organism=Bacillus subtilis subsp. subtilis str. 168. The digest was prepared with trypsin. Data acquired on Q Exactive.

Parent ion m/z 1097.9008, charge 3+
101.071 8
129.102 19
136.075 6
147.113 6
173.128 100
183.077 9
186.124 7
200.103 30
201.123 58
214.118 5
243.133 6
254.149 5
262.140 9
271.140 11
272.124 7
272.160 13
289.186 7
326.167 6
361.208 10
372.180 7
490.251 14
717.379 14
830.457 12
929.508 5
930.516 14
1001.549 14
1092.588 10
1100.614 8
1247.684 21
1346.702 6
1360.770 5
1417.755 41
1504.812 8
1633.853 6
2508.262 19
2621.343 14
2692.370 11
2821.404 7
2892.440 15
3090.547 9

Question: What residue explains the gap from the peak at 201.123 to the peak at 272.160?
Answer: The distance between the peaks is 71.037, which fits the residue mass of alanine (A), 71.037.

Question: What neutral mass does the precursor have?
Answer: 3290.681 Da, the result of (m/z minus 1.00728) times 3.

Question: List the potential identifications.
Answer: TVAQAEALEEILEEYGKPIDYVINIEVDK 99%

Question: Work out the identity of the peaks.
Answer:
m/z 147.113: y1
m/z 262.140: y2
m/z 361.208: y3
m/z 490.251: y4
m/z 717.379: y6
m/z 830.457: y7
m/z 1092.588: y9
m/z 1417.755: y12
m/z 2508.262: y21
m/z 2621.343: y22
m/z 2692.370: y23
m/z 1346.702: y23++
m/z 2821.404: y24
m/z 2892.440: y25
m/z 201.123: b2
m/z 272.160: b3
m/z 129.102: y1-H2O
m/z 254.149: b3-H2O
m/z 173.128: a2
m/z 186.124: internal GK
m/z 200.103: internal AQ
m/z 243.133: internal LE
m/z 271.140: internal AQA
m/z 272.124: internal AEA
m/z 326.167: internal PID
m/z 101.071: immonium Q
m/z 136.075: immonium Y

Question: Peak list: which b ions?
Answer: b2 and b3.

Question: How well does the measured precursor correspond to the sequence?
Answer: The error is -0.1 ppm, given a calculated m/z of 1097.9009.

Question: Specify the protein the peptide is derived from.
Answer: Adenylate kinase (adk, P16304), residues 89 to 117.